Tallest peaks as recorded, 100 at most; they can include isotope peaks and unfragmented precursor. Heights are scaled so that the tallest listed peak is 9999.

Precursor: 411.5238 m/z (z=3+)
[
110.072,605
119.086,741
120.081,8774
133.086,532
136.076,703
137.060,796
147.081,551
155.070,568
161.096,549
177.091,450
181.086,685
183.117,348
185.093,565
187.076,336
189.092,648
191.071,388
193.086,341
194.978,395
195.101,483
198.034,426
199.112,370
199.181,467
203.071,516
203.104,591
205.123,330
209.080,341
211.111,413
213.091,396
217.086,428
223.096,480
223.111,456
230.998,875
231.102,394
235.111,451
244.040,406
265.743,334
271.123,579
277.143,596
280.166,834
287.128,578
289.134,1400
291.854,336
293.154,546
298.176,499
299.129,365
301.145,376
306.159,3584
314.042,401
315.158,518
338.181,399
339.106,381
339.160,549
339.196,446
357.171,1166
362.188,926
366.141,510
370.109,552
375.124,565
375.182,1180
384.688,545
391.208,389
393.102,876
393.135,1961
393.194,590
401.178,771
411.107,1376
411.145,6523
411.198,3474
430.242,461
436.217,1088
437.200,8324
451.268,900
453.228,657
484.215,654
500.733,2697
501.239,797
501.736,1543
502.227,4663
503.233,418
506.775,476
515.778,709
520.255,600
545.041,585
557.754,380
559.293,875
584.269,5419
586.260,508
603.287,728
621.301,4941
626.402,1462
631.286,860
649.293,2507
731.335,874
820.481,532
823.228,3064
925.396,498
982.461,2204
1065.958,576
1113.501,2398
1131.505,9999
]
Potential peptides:
1. TERDFFMRM 0.99
PTMs: none | Elemental formula: C53H81N15O15S2 | Calculated monoisotopic mass: 1231.5478 Da | Mass error: +1.4 ppm | Matched intensity: 46% | Cleavages seen: 6 of 8 | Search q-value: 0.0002 | Protein's organism: Homo sapiens | Precursor neutral mass: 1231.550 Da
What each peak is: F immonium = 120.081; a2 = 203.104; b2 = 231.102; y2-NH3 = 289.134; y2 = 306.159; ERD internal = 401.178; y3 = 437.200; b4-H2O = 484.215; b4 = 502.227; b4 isotope = 503.233; y4 = 584.269; a5 = 621.301; b5-H2O = 631.286; b5 = 649.293; y5 = 731.335; y8-H2O = 1113.501; y8 = 1131.505

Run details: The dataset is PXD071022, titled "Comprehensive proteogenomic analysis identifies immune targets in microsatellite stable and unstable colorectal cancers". Sampled organism(s): Homo sapiens. The sample: material: primary tumor tissue (large intestine); clinical group: mucinous adenocarcinoma; extract: HLA class I peptides (W6/32 immunoprecipitation). Data were acquired on peptides that had not been treated with a protease. Run on Orbitrap Ascend.